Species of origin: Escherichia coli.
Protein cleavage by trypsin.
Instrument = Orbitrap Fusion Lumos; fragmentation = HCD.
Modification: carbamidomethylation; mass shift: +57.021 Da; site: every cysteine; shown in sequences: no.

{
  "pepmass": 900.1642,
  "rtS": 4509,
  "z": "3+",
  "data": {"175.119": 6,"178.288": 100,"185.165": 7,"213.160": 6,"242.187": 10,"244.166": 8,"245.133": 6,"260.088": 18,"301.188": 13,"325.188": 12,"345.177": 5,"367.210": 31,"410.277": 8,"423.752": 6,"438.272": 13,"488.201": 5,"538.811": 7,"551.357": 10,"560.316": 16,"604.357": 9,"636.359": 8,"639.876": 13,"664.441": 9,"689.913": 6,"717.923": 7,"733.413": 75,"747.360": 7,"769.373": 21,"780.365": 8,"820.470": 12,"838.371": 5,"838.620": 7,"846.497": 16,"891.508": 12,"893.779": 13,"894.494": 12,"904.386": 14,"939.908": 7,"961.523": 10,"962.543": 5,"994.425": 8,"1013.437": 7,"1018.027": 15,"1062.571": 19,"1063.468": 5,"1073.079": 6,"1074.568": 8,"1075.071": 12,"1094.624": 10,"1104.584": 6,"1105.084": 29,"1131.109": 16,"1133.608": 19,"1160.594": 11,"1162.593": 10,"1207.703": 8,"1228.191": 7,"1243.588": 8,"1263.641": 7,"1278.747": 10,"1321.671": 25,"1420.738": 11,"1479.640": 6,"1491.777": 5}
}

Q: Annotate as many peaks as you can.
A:
- 733.41: y6
- 367.21: y6^2+
- 1321.67: y12
- 1062.57: y9
- 1133.61: y10
- 1131.11: y22^2+
- 846.50: y7
- 1018.03: y20^2+
- 438.27: b4
- 894.49: parent-NH3^3+
- 325.19: b3
- 1075.07: y21^2+ iso1
- 1420.74: y13
- 1278.75: b13
- 551.36: b5
- 961.52: y8
- 1094.62: b11
- 664.44: b6
- 1207.70: b12
- 636.36: y5
- 410.28: a4
- 1074.57: y21^2+
- 175.12: y1
- 423.75: y7^2+
- 1491.78: y14

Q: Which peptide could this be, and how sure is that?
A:
#1 LPNILLNGTTGIAVGMATDIPPHNLR	very strong, 98%